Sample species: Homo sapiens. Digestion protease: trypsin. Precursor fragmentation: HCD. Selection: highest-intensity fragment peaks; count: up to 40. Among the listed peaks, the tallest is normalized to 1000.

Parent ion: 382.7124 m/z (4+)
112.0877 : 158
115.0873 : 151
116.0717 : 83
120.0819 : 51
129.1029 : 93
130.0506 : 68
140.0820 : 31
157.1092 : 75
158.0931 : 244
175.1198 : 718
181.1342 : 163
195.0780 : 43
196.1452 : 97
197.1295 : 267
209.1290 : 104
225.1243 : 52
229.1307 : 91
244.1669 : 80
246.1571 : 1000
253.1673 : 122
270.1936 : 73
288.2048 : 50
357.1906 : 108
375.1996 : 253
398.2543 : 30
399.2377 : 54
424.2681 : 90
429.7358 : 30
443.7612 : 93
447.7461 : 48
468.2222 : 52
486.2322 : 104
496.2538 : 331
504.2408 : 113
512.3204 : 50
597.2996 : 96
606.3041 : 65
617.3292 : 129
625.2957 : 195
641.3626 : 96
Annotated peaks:
imm. R-NH3: 112.0877
y1-H2O+: 157.1092
y1-NH3+: 158.0931
y1+: 175.1198
b2-NH3+: 225.1243
y2-NH3+: 229.1307
y2+: 246.1571
int(LR): 270.1936
y3-H2O+: 357.1906
y3+: 375.1996
b3+: 398.2543
int(ELR): 399.2377
y7++: 443.7612
b7-NH3++: 447.7461
y4-H2O+: 486.2322
b4-NH3+: 496.2538
y4+: 504.2408
int(ELRL): 512.3204
y5+: 617.3292
b5-NH3+: 625.2957
Best hit: QLRDELRLEEAR
Confidence: almost certain, 99%
Other possibilities: none
Mass error: +2.6 ppm; Intensity explained: 68%; Bond coverage: 7 of 11; Source protein: Transcriptional repressor p66-beta (GATAD2B, Q8WXI9); Taxon: Homo sapiens; Measured neutral mass: 1526.820 Da